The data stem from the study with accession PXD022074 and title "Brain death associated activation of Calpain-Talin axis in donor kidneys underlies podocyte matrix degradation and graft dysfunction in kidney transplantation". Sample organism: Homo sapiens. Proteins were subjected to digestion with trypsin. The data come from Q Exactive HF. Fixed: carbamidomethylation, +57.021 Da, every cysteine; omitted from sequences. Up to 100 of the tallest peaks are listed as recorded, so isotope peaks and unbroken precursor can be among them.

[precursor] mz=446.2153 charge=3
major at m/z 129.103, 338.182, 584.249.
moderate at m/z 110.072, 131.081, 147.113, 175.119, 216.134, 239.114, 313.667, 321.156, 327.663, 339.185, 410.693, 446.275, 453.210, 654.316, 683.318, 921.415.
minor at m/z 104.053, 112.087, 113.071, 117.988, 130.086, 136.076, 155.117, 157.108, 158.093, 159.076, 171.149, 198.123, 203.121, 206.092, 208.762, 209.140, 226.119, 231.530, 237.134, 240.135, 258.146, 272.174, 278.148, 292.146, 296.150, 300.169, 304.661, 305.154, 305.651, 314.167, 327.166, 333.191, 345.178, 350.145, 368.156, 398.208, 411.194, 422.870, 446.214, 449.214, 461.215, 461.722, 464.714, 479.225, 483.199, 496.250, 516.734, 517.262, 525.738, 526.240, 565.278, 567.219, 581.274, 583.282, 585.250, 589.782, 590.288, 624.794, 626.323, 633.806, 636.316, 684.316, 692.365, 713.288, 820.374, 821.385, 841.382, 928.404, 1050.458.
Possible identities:
#1 ASKETHVMDYR - secure
Theoretical neutral mass: 1335.6241 Da
Precursor mass error: -0.0 ppm
Intensity explained: 73%
Protein match: Proteasome activator complex subunit 2 (PSME2, Q9UL46)
Residues the ladder does not order: A1-S2
Explained peaks: 104.053: immonium M, 110.072: immonium H, 112.087: immonium R-17, 131.081: a2, 136.076: immonium Y, 157.108: y1-18, 158.093: y1-17, 159.076: b2, 175.119: y1, 198.123: SK-18 internal, 209.140: HV-28 internal, 216.134: SK internal, 237.134: HV internal, 239.114: TH internal, 240.135: KE-18 internal, 258.146: KE internal, 321.156: y2-17, 327.166: SKE-18 internal, 327.663: b6^2, 338.182: y2, 339.185: y2 isotope, 345.178: SKE internal, 350.145: ETH-18 internal, 368.156: ETH internal, 398.208: b4-18, 410.693: y6^2, 411.194: y6^2 isotope, 446.214: p^3, 453.210: y3, 461.215: y7^2, 461.722: y7^2 isotope, 483.199: HVMD internal, 496.250: KETH internal, 516.734: y8-18^2, 517.262: b5, 525.738: y8^2, 526.240: y8^2 isotope, 567.219: y4-17, 581.274: y9-17^2, 584.249: y4, 585.250: y4 isotope, 589.782: y9^2, 590.288: y9^2 isotope, 624.794: y10-17^2, 626.323: a6, 636.316: b6-18, 654.316: b6, 683.318: y5, 684.316: y5 isotope, 820.374: y6, 921.415: y7, 1050.458: y8